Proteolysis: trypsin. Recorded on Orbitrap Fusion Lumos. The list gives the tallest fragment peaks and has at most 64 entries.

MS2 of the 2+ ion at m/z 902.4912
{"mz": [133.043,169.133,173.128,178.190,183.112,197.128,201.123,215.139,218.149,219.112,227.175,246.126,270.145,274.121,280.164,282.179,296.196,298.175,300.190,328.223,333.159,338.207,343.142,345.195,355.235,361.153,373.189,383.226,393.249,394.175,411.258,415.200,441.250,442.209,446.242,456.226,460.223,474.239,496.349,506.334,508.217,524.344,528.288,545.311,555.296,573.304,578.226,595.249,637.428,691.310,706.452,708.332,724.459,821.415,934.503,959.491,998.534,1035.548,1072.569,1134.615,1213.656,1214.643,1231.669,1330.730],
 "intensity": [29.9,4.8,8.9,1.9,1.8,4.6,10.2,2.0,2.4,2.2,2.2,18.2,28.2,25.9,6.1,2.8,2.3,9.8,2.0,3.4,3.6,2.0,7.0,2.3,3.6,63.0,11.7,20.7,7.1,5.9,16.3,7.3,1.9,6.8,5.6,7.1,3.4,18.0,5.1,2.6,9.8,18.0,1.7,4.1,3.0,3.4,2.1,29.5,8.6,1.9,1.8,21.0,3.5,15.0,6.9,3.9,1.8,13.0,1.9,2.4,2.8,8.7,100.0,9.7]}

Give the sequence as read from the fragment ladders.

Neutral precursor mass: 1802.968 Da, from m/z 902.4912 at charge 2+.

Stepping through the y ions from the C-terminus, beginning from water plus a proton (19.018):
y 394.175: +375.157 = unidentified residues
y 508.217: +114.042 = N
y 595.249: +87.032 = S
y 708.332: +113.083 = L/I
y 821.415: +113.083 = L/I
y 934.503: +113.088 = L/I
y 1035.548: +101.045 = T
y 1134.615: +99.067 = V
y 1231.669: +97.054 = P
y 1330.730: +99.061 = V
Going from the last y ion to the whole peptide (MH+): 473.25 = unidentified residues

b ladder from the N-terminus, baseline proton = 1.007:
b2 201.123: +200.116 = a gap that fits L/I + S, or T + V (order open)
b3 361.153: +160.030 = C(+57.02)
b4 474.239: +113.086 = L/I
b5 573.304: +99.065 = V

Result: [200.116]C[Carbamidomethyl]LVPVTLLLSN[375.157], incomplete where a mass is shown. L = Leu or Ile.

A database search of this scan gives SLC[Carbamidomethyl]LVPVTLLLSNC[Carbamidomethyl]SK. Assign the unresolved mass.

200.116 = SL (calculated 200.116)
375.157 = C[Carbamidomethyl]SK (calculated 375.158)
Peptide mass: 1802.963 Da (calculated).

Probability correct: 99%
Labelled peaks: y3 +C[Carbamidomethyl]SK 394.175, y4 +N 508.217, y5 +S 595.249, y6 +L 708.332, y7 +L 821.415, y8 +L 934.503, y9 +T 1035.548, y10 +V 1134.615, y11 +P 1231.669, y12 +V 1330.730, b2 +SL 201.123, b3 +C[Carbamidomethyl] 361.153, b4 +L 474.239, b5 +V 573.304, y5-NH3 578.226, y6-NH3 691.310, y11-H2O 1213.656, y11-NH3 1214.643, b2-H2O 183.112, b3-H2O 343.142, b4-H2O 456.226, b5-H2O 555.296, a2 173.128, a3 333.159, a4 446.242, a5 545.311, internal-VP-CO 169.133, internal-VP 197.128, internal-TL 215.139, internal-LL 227.175, internal-LC[Carbamidomethyl]-CO 246.126, internal-LC[Carbamidomethyl] 274.121, internal-PVT-H2O 280.164, internal-VPV 296.196, internal-PVT 298.175, internal-TLL 328.223, internal-C[Carbamidomethyl]LV 373.189, internal-PVTL 411.258, internal-PVTLL 524.344, internal-PVTLLL 637.428, imm(C(cam)) 133.043